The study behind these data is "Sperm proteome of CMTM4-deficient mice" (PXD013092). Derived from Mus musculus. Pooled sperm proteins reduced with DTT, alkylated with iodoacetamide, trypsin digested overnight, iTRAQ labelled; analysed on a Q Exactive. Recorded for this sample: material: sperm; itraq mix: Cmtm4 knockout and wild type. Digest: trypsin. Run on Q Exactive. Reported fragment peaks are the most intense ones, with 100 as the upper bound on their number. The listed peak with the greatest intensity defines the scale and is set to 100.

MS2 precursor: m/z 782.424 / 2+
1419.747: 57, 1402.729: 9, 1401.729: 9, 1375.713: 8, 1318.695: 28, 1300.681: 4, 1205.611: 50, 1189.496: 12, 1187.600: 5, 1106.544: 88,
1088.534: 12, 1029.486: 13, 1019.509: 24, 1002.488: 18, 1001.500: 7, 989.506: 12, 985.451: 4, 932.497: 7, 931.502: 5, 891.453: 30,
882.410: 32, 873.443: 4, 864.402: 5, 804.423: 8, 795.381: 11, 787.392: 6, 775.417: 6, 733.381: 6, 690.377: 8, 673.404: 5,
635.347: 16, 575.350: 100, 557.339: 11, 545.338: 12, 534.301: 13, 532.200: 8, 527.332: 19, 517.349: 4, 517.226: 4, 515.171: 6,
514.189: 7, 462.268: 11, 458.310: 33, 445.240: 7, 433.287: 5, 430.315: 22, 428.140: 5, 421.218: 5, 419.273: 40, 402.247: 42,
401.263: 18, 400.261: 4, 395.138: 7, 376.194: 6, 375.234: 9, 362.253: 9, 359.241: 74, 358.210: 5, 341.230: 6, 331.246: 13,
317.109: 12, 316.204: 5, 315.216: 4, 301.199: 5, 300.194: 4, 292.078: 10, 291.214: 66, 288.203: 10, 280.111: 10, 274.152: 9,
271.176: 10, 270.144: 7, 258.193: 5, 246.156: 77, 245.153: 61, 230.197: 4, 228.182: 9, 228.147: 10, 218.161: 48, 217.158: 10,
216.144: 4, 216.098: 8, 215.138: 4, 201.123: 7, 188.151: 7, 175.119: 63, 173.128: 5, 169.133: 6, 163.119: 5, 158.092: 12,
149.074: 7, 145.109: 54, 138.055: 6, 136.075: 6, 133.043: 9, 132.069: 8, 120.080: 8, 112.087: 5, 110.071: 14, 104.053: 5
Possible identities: {"[+144.1021]-TLVSQSNDLSSLR": 0.99}
PTMs: an iTRAQ 4-plex tag on the N-terminus | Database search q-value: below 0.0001 | Neutral mass: 1562.833 Da
Matched peaks: y(5) = 575.350; y(10) = 1106.544; b(1) = 246.156; b(2) = 359.241; y(1) = 175.119; whole tag = 145.109; y(11) = 1205.611; a(1) = 218.161; b(3) = 458.310; y(8) = 891.453; y(12) = 1318.695; y(9) = 1019.509; a(3) = 430.315; b(4)-H2O = 527.332; y(9)-NH3 = 1002.488; a(2) = 331.246; y(10)-H2O = 1088.534; y(1)-NH3 = 158.092; b(4) = 545.338; internal SND = 317.109; b(8) = 989.506; y(5)-H2O = 557.339; y(4) = 462.268; y(2)-NH3 = 271.176; y(2) = 288.203; y(3) = 375.234; y(7) = 804.423; y(6) = 690.377; internal SQ = 216.098; y(9)-H2O = 1001.500; internal LS = 201.123; y(4)-NH3 = 445.240; y(7)-NH3 = 787.392; b(2)-H2O = 341.230; y(11)-H2O = 1187.600; y(3)-NH3 = 358.210; b(5) = 673.404; internal LS-CO = 173.128; Imm-R-NH3 = 112.087; y(12)-H2O = 1300.681; internal LVS = 300.194; a(4) = 517.349; y(8)-H2O = 873.443